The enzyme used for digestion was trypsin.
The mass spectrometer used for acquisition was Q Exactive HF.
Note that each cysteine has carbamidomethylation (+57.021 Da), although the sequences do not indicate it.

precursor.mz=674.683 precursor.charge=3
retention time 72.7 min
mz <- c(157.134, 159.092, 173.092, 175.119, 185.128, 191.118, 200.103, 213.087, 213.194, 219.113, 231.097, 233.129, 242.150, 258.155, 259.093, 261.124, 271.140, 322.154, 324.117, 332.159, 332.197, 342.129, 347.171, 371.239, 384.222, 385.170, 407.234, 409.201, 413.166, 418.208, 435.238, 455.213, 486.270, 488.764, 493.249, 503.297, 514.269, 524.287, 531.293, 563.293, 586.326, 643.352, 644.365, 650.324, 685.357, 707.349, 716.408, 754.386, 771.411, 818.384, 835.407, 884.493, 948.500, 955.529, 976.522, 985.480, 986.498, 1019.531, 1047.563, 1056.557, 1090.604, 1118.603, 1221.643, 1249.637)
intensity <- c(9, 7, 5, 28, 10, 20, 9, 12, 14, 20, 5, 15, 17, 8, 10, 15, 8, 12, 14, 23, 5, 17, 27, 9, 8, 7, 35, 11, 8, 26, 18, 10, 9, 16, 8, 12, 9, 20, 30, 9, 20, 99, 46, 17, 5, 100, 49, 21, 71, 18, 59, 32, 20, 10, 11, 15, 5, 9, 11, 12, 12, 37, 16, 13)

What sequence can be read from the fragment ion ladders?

Since the precursor at m/z 674.683 has charge 3+, its neutral mass is 2021.027 Da.

y-ion ladder, read starting at the C-terminus, from H2O plus a proton (19.018):
y1 175.119: +156.101 = R
y2 322.154: +147.035 = M(+15.99)
y3 435.238: +113.084 = L/I
y4 563.293: +128.055 = Q
y5 650.324: +87.031 = S
y6 707.349: +57.025 = G
y7 835.407: +128.058 = Q
y8 948.500: +113.093 = L/I
y9 1019.531: +71.031 = A
Delta (MH+ - last y): 1002.50 = an unassigned stretch

The b ladder begins at 1.007 (a proton) and is read from the N-terminus:
b2 219.113: +218.106 = a gap (could be A + F, in either order)
b3 347.171: +128.058 = Q
b4 418.208: +71.037 = A
b5 531.293: +113.085 = L/I

The complement of y 1019.531 lies 472.22 from b 531.293: an unassigned stretch

The steps fix [218.106 Da]QAL[472.22 Da]ALQGSQLM(ox)R, where a mass stands for residues that they leave open. L stands for leucine or isoleucine, which have the same mass.

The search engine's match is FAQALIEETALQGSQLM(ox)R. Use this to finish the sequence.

FA accounts for the 218.106 gap (calc. 218.106).
IEET accounts for the 472.22 gap (calc. 472.217).
The whole peptide comes to 2021.025 Da, against 2021.027 measured.

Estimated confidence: 99%
Ions assigned: 175.119 y_1, 322.154 y_2, 435.238 y_3, 563.293 y_4, 650.324 y_5, 707.349 y_6, 835.407 y_7, 948.500 y_8, 1019.531 y_9, 219.113 b_2, 347.171 b_3, 418.208 b_4, 531.293 b_5, 258.155 y_2-CH4SO, 371.239 y_3-CH4SO, 586.326 y_5-CH4SO, 643.352 y_6-CH4SO, 771.411 y_7-CH4SO, 818.384 y_7-NH3, 409.201 y_7-H2O^2, 884.493 y_8-CH4SO, 955.529 y_9-CH4SO, 514.269 b_5-NH3, 191.118 a_2, 503.297 a_5, 157.134 internal-AL-CO, 173.092 internal-TA, 185.128 internal-AL, 200.103 internal-AQ, 213.087 internal-ET-H2O, 231.097 internal-ET, 242.150 internal-LQ, 259.093 internal-EE, 271.140 internal-AQA, 384.222 internal-AQAL